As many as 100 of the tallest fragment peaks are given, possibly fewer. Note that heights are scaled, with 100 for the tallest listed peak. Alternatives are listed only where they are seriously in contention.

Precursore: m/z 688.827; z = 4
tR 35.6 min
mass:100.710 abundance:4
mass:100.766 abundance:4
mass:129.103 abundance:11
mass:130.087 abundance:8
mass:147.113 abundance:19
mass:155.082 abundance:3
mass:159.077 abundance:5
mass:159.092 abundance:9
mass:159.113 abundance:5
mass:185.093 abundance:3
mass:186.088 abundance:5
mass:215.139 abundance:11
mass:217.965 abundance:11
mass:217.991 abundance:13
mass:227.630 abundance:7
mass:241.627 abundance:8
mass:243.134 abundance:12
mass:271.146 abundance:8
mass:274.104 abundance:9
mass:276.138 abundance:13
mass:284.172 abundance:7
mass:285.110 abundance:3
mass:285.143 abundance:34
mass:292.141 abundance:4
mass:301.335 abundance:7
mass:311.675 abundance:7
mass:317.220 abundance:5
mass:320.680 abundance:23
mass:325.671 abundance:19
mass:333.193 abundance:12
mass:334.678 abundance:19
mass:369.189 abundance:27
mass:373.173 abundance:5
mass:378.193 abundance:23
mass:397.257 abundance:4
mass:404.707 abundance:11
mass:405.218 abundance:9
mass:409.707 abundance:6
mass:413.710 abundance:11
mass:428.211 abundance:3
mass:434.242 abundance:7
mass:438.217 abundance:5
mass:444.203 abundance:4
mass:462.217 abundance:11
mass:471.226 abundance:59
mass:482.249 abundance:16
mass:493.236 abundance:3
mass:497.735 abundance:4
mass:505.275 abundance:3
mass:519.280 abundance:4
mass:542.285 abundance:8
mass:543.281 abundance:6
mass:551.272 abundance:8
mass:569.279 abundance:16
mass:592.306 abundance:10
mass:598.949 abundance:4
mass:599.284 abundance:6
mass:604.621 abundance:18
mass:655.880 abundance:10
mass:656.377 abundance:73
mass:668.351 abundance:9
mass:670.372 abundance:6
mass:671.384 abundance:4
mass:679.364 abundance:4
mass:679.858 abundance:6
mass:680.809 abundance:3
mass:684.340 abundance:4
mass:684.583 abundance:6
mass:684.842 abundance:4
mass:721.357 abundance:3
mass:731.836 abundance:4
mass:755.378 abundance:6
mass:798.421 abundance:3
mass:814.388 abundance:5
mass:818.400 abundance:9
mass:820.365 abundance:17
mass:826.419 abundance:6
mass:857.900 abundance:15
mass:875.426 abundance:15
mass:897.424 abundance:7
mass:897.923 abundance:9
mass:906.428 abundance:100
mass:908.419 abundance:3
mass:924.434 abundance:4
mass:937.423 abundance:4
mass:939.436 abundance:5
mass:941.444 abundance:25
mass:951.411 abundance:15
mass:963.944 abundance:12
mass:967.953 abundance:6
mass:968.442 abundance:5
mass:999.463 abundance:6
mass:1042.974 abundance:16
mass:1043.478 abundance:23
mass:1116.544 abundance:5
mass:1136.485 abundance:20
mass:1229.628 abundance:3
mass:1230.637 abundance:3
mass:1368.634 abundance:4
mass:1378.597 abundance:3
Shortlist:
1. SRTHSVSADPSCRPGPGGQGPESATWK | secure, 99%
PTMs: none
Calculated mass: 2751.2783 Da
Explained intensity: 65%
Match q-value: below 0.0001
Protein's organism: Mus musculus
Observed mass: 2751.279 Da
Order not fixed by the main ion series: S1-H4, C12-R13, P14-Q19
Peak labels:
- 129.10: y1-H2O
- 130.09: y1-NH3
- 147.11: y1
- 155.08: int PG
- 159.08: int SA
- 159.09: imm W
- 185.09: int PS
- 186.09: int GQ
- 241.63: b4^2
- 274.10: int SAD
- 276.14: b5-H2O^2
- 285.14: b5^2
- 325.67: b6-H2O^2
- 333.19: y2
- 334.68: b6^2
- 369.19: b7-H2O^2
- 373.17: int VSAD
- 378.19: b7^2
- 404.71: b8-H2O^2
- 409.71: y7^2
- 413.71: b8^2
- 434.24: y3
- 438.22: y8^2
- 444.20: int PSCR
- 462.22: b13^3
- 471.23: b9^2
- 482.25: b4
- 493.24: y9-H2O^2
- 505.28: y4
- 551.27: b5-H2O
- 569.28: b5
- 592.31: y5
- 599.28: y12-NH3^2
- 604.62: y18^3
- 668.35: b6
- 721.36: y6
- 755.38: b7
- 798.42: a8
- 814.39: y16^2
- 818.40: y7
- 826.42: b8
- 857.90: y17^2
- 875.43: y8
- 897.42: y18-H2O^2
- 897.92: y18-NH3^2
- 906.43: y18^2
- 939.44: b19^2
- 941.44: b9
- 963.94: y19^2
- 967.95: b20^2
- 999.46: y20^2
- 1042.97: y21^2
- 1043.48: y10-NH3

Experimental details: Origin (species): Mus musculus. Experimental condition: strain: C57BL/10J; extract: SDS lysate, MED FASP LysC and trypsin digest. Peptides were generated by digestion with trypsin. Acquisition details: instrument Q Exactive HF, fragmentation HCD.